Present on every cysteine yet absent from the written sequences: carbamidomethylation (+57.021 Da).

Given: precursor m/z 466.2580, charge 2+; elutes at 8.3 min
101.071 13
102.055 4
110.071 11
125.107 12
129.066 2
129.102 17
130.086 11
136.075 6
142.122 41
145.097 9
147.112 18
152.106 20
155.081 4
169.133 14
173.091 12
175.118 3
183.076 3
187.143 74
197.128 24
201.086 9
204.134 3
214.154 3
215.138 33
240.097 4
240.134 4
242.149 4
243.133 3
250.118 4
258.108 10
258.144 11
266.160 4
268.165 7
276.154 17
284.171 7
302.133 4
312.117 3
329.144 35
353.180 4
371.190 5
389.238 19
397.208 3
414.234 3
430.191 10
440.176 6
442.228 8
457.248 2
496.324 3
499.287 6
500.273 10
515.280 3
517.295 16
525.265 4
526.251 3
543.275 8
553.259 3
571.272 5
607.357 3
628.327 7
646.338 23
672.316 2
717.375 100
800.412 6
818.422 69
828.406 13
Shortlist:
  LTAEQIEK | secure, 99%
Modified residues: none; Molecular formula: C40H70N10O15; Calculated mass: 930.5022 Da; Mass error: -0.8 ppm; Backbone bonds with an ion: 7 of 7; Order not shown by the fragments: none
Assigned peaks: 101.071 = Q immonium | 102.055 = E immonium | 129.102 = y1-H2O | 130.086 = y1-NH3 | 145.097 = int(TA-CO) | 147.112 = y1 | 155.081 = int(TA-H2O) | 173.091 = int(TA) | 183.076 = int(AE-H2O) | 187.143 = a2 | 197.128 = b2-H2O | 201.086 = int(AE) | 214.154 = int(QI-CO) | 215.138 = b2 | 240.097 = int(EQ-H2O) | 242.149 = int(QI) | 243.133 = int(IE) | 258.108 = int(EQ) | 258.144 = y2-H2O | 268.165 = b3-H2O | 276.154 = y2 | 302.133 = int(TAE) | 329.144 = int(AEQ) | 353.180 = int(EQI-H2O) | 371.190 = int(EQI) | 389.238 = y3 | 397.208 = b4-H2O | 430.191 = int(TAEQ) | 442.228 = int(AEQI) | 457.248 = parent-H2O++ | 499.287 = y4-H2O | 500.273 = y4-NH3 | 515.280 = a5 | 517.295 = y4 | 525.265 = b5-H2O | 526.251 = b5-NH3 | 543.275 = b5 | 628.327 = y5-H2O | 646.338 = y5 | 717.375 = y6 | 800.412 = y7-H2O | 818.422 = y7

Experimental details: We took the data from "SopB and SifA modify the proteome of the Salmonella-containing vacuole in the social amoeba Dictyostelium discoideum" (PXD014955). The study's record names Dictyostelium discoideum and Salmonella enterica subsp. enterica serovar Typhimurium str. 14028S. Experimental condition: fraction: gel slice 4. The peptides come from proteins digested with trypsin. Instrument: Q Exactive; fragmentation: HCD.